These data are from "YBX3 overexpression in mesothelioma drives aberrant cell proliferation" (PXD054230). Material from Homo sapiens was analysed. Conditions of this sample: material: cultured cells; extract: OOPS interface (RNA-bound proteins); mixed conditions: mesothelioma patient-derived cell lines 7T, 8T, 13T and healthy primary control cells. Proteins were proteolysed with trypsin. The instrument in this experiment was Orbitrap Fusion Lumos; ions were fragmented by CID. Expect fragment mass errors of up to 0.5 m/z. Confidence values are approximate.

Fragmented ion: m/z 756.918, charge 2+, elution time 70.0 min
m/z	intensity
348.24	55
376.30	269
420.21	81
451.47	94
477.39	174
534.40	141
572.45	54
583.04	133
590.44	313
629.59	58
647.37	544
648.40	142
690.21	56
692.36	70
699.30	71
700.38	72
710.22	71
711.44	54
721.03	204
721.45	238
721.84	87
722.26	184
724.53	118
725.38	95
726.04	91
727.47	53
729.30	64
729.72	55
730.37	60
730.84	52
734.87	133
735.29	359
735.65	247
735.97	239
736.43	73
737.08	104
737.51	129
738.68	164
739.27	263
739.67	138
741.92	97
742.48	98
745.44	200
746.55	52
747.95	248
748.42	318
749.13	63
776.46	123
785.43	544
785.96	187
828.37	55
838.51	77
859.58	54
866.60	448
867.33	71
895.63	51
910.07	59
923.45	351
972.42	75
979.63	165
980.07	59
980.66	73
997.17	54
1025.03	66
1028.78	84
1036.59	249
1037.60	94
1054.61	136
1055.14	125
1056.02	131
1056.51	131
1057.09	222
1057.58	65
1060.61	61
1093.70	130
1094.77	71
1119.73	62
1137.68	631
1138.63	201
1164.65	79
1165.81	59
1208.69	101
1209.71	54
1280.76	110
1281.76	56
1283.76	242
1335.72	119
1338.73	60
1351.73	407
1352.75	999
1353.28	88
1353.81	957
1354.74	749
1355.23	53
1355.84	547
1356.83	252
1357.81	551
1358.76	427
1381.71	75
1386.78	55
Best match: (+304.21)-ATIFEINASSR (99%)
PTMs: a TMTpro tag on the N-terminus
Chemical formula: C60[13C]7H110N16[15N]2O21
Bond coverage: 9 of 10
Marked peaks: {"y10+": 1137.68, "y6+": 647.37, "b5+": 866.60, "y8+": 923.45, "b3+": 590.44, "b1+": 376.30, "y9+": 1036.59, "parent-H2O++": 747.95, "y10+ M+1": 1138.63, "b2+": 477.39, "b6+": 979.63, "y6+ M+1": 648.40, "y5+": 534.40, "b7+": 1093.70, "b4+": 737.51, "y7+": 776.46, "y9+ M+1": 1037.60, "y4+": 420.21, "b8+": 1164.65, "a5+": 838.51, "b7+ M+1": 1094.77, "b10+": 1338.73, "b8+ M+1": 1165.81, "a1+": 348.24, "b3-H2O+": 572.45}